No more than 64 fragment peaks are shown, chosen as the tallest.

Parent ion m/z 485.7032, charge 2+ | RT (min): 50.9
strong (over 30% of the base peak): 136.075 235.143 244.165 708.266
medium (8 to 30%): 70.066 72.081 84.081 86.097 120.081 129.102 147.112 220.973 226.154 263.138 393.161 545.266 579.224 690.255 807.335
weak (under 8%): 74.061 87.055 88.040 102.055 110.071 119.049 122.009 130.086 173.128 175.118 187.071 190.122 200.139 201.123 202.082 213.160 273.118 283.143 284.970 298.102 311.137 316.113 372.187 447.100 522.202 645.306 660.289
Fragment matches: imm(Y) at 136.075; a2 at 235.143; y6 at 708.266; y2 at 244.165; imm(V) at 72.081; y5 at 579.224; y6-H2O at 690.255; y3 at 393.161; imm(K-NH3) at 84.081; y1-H2O at 129.102; b2 at 263.138; y1 at 147.112; imm(P) at 70.066; y7 at 807.335; y2-H2O at 226.154; y1-NH3 at 130.086; internal EGE at 316.113; internal EGE-H2O at 298.102; imm(E) at 102.055; internal EG at 187.071; y4 at 522.202
Ranking: {"YVEGEC[Methylthio]PK": 0.99}
Modified residues: methylthio (MMTS) blocking on C6 | Monoisotopic mass: 969.3936 Da | Share of listed intensity explained: 78% | Bond coverage: 7 of 7 | From protein: Methionine--tRNA ligase, cytoplasmic (MES1, P00958) | Species: Saccharomyces cerevisiae | Residues the ladder does not order: none

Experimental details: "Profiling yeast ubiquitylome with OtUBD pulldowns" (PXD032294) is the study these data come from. The sample analysed here came from Saccharomyces cerevisiae. The sample: material: whole cell lysate, affinity pulldown eluate; medium: YPD; time: mid-exponential phase. Cleaved with trypsin. Instrument | Q Exactive.